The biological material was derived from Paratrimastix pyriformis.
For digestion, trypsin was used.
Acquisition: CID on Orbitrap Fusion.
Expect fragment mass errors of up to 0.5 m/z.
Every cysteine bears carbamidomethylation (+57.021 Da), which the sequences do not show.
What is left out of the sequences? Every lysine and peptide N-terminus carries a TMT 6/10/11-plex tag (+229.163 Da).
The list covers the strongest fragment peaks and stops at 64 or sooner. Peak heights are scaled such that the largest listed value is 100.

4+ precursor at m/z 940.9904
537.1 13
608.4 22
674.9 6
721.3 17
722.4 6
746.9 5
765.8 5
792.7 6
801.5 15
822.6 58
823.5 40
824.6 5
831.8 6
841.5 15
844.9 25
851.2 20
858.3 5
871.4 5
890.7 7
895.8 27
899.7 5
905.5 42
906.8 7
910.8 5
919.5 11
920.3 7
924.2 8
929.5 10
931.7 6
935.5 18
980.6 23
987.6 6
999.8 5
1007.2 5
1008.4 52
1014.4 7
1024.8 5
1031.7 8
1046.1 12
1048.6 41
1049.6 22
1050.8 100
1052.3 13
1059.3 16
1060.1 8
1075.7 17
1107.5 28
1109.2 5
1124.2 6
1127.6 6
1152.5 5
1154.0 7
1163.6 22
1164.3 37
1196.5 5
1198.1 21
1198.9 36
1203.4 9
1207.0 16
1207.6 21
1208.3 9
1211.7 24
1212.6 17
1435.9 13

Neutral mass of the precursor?
The neutral mass is 3759.932 Da, from (m/z − 1.00728) × 4.

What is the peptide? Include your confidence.
LEAEEQYAPLRDPENDLISHYILTLAYAQR - high, 99%

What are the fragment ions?
608.4 is y5 | 721.3 is y6 | 822.6 is y7 | 935.5 is y8 | 1048.6 is y9 | 1211.7 is y10 | 674.9 is y11(2+) | 1435.9 is y12 | 1059.3 is y18(2+) | 801.5 is b5 | 929.5 is b6 | 871.4 is b13(2+) | 1050.8 is b16(2+) | 1207.0 is b19(2+) | 905.5 is b21(3+) | 980.6 is b23(3+) | 1031.7 is y9-17 | 1198.1 is b19-18(2+) | 1075.7 is b26(3+) or b7-17 | 1107.5 is b17(2+) or y19-18(2+) | 1163.6 is b8 or b18(2+) | 722.4 is y6 iso1 | 823.5 is y7 iso1 | 1049.6 is y9 iso1 | 1212.6 is y10 iso1

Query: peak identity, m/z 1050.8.
What appears at m/z 1050.8 is b16(2+), namely the first 16 residues (LEAEEQYAPLRDPEND), charge 2+.

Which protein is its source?
DNA primase large subunit (PAPYR_8326, A0ABQ8UAU7), residues 76 to 105.